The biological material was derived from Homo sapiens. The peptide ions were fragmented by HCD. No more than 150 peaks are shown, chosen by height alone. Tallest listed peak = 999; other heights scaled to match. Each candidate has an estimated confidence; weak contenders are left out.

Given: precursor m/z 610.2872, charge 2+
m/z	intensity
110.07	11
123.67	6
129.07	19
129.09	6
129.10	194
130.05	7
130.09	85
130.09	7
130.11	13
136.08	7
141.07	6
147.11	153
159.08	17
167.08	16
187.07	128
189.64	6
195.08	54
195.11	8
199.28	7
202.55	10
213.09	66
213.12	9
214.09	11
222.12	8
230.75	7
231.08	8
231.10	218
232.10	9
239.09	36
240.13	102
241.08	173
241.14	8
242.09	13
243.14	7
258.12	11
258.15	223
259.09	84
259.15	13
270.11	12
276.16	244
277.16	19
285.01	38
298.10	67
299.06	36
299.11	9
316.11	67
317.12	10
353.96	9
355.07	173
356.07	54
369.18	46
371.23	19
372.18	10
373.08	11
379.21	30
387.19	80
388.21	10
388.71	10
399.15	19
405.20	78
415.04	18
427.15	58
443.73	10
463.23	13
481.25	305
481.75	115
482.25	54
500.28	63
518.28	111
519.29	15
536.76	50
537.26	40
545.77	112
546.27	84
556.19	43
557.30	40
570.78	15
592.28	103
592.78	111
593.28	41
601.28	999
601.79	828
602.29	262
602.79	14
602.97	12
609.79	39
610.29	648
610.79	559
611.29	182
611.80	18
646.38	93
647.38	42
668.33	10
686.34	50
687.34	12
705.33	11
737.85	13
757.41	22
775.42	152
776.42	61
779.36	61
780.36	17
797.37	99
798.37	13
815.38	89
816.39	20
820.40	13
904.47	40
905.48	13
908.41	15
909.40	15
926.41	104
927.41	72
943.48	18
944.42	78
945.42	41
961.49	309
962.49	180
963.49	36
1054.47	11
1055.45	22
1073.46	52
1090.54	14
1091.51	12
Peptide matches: {"EEGEEKLEEK": 0.99}
Theoretical neutral mass: 1218.5616 Da | Precursor error: -1.4 ppm | Bonds covered: 9 of 9 | Precursor neutral mass: 1218.560 Da | Stretches of unproven order: none
Peak assignments: 129.10: y1-H2O, 130.09: y1-NH3, 147.11: y1, 159.08: int EG-CO, 187.07: int EG, 231.10: a2, 232.10: a2 M+1, 241.08: b2-H2O, 242.09: b2-H2O M+1, 243.14: int LE, 258.15: y2-H2O, 259.09: b2, 259.15: y2-H2O M+1, 276.16: y2, 277.16: y2 M+1, 298.10: b3-H2O, 299.11: b3-H2O M+1, 316.11: b3, 317.12: b3 M+1, 371.23: int EKL, 372.18: int LEE, 379.21: y6-H2O++, 387.19: y3-H2O, 388.21: y6++, 388.71: y6++ M+1, 405.20: y3, 427.15: b4-H2O, 443.73: y7-H2O++, 481.25: y8++, 481.75: y8++ M+1, 482.25: y8++ M+2, 500.28: y4-H2O, 518.28: y4, 519.29: y4 M+1, 536.76: y9-H2O++, 537.26: y9-H2O++ M+1, 545.77: y9++, 546.27: y9++ M+1, 556.19: b5-H2O, 601.28: p-H2O++, 601.79: p-H2O++ M+1, 602.29: p-H2O++ M+2, 610.29: p++, 610.79: p++ M+1, 611.29: p++ M+2, 611.80: p++ M+3, 646.38: y5, 647.38: y5 M+1, 757.41: y6-H2O, 775.42: y6, 776.42: y6 M+1, 797.37: b7-H2O, 815.38: b7, 816.39: b7 M+1, 904.47: y7, 905.48: y7 M+1, 926.41: b8-H2O, 927.41: b8-NH3, 943.48: y8-H2O, 944.42: b8, 945.42: b8 M+1, 961.49: y8, 962.49: y8 M+1, 963.49: y8 M+2, 1055.45: b9-H2O, 1073.46: b9, 1090.54: y9